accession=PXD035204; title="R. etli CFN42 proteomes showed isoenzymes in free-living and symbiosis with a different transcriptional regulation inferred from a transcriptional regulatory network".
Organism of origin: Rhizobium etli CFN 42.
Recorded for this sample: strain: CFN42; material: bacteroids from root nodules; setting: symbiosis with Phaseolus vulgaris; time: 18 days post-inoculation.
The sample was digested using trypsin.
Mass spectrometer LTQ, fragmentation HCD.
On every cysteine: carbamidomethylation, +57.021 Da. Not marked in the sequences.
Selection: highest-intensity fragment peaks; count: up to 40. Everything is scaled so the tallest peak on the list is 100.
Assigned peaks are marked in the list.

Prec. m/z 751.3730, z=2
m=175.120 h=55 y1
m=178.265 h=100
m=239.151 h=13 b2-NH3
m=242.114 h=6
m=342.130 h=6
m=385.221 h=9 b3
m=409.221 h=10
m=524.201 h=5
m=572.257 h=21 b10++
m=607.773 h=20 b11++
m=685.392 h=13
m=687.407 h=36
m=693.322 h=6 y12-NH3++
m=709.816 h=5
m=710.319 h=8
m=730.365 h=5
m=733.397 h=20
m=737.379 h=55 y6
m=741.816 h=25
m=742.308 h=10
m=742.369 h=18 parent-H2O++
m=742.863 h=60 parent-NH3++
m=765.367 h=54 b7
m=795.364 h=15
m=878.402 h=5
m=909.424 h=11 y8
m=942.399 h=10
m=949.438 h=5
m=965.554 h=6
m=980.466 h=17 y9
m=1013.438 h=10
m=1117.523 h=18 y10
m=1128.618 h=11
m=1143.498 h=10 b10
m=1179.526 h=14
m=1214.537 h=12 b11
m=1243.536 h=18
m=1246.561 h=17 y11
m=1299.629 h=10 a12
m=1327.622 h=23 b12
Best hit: VREHAGDCFAAIR, probability 99%
Modified residues: only the fixed ones | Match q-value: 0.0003 | Stretches of unproven order: V1-R2, G6-D7, C8-A10